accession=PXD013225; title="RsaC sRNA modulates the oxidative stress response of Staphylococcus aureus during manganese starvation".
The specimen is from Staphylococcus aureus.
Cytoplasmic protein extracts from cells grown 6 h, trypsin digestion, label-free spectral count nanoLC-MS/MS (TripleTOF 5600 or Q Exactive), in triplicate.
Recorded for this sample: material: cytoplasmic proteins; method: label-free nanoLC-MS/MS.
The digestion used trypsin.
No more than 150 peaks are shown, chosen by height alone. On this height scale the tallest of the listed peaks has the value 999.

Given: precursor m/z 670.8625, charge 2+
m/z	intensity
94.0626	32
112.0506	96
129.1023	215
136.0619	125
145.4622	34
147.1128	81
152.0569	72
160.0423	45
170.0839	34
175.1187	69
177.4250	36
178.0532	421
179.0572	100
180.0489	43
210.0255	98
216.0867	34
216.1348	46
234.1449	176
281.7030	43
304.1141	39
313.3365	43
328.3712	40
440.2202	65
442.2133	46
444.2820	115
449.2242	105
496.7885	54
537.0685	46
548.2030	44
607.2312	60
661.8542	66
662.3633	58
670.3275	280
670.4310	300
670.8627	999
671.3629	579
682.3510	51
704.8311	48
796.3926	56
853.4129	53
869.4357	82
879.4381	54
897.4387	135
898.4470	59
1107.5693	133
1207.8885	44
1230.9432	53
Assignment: [Gln->pyro-Glu]-QSRVEVNTPLSK
Est. probability: 90%
Mods: cyclisation to pyroglutamate on the N-terminus | Molecular formula: C57H97N17O20 | Theoretical neutral mass: 1339.7096 Da | Error: +0.6 ppm | Bonds covered: 5 of 11 | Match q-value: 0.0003 | From protein: Valine--tRNA ligase (valS, Q931Q1) | Location: 735-746 | Residues whose order the peaks leave open: Q1-V6, P9-L10
Ions assigned:
y1-H2O	129.10
y1	147.11
y2-H2O	216.13
y2	234.14
b8-H2O^2	440.22
y4	444.28
b8^2	449.22
prec-H2O^2	661.85
prec^2	670.86
prec^2+i	671.36
b6	682.35
b7	796.39
b8-H2O	879.44
b8	897.44
b8+i	898.45
b10	1107.57